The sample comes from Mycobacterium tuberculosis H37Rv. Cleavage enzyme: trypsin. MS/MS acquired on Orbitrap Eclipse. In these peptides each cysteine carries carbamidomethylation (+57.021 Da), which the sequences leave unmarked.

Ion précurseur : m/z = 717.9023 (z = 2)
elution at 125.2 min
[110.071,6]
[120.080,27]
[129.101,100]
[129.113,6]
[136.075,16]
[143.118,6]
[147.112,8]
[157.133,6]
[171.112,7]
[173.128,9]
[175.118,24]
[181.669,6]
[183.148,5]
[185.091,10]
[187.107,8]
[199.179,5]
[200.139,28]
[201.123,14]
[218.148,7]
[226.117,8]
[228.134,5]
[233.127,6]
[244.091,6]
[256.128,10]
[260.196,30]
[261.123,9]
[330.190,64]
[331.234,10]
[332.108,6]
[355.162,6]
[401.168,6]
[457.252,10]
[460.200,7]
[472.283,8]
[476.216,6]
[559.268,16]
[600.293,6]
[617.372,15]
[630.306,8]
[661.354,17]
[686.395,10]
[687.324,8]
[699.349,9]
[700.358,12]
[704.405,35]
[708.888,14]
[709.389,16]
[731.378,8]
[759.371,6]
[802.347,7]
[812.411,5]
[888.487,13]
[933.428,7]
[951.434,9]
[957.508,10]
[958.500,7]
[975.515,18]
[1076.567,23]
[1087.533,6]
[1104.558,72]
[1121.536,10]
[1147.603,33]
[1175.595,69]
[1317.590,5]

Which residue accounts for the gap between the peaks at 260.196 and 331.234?
The two peaks differ by 71.038; this matches alanine (A), residue mass 71.037.

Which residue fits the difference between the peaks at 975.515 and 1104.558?
The peaks are 129.043 apart, matching glutamate (E) with residue mass 129.043.

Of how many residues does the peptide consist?
Its length is 13 residues.

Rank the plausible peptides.
  RFLTVSPSSEAKL - 99%

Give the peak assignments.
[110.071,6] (?)
[120.080,27] (immonium F)
[129.101,100] (?)
[129.113,6] (a1)
[136.075,16] (?)
[143.118,6] (?)
[147.112,8] (?)
[157.133,6] (?)
[171.112,7] (?)
[173.128,9] (?)
[175.118,24] (?)
[181.669,6] (?)
[183.148,5] (?)
[185.091,10] (?)
[187.107,8] (?)
[199.179,5] (?)
[200.139,28] (?)
[201.123,14] (?)
[218.148,7] (?)
[226.117,8] (?)
[228.134,5] (?)
[233.127,6] (?)
[244.091,6] (?)
[256.128,10] (?)
[260.196,30] (y2)
[261.123,9] (?)
[330.190,64] (?)
[331.234,10] (y3)
[332.108,6] (?)
[355.162,6] (?)
[401.168,6] (?)
[457.252,10] (?)
[460.200,7] (?)
[472.283,8] (?)
[476.216,6] (?)
[559.268,16] (?)
[600.293,6] (PSSEAK internal)
[617.372,15] (b5)
[630.306,8] (?)
[661.354,17] (?)
[686.395,10] (b6-H2O)
[687.324,8] (?)
[699.349,9] (?)
[700.358,12] (?)
[704.405,35] (b6)
[708.888,14] (prec-H2O 2+)
[709.389,16] (prec-NH3 2+)
[731.378,8] (y7)
[759.371,6] (?)
[802.347,7] (?)
[812.411,5] (?)
[888.487,13] (b8)
[933.428,7] (?)
[951.434,9] (?)
[957.508,10] (b9-H2O)
[958.500,7] (b9-NH3)
[975.515,18] (b9)
[1076.567,23] (a10)
[1087.533,6] (b10-NH3)
[1104.558,72] (b10)
[1121.536,10] (?)
[1147.603,33] (a11)
[1175.595,69] (b11)
[1317.590,5] (?)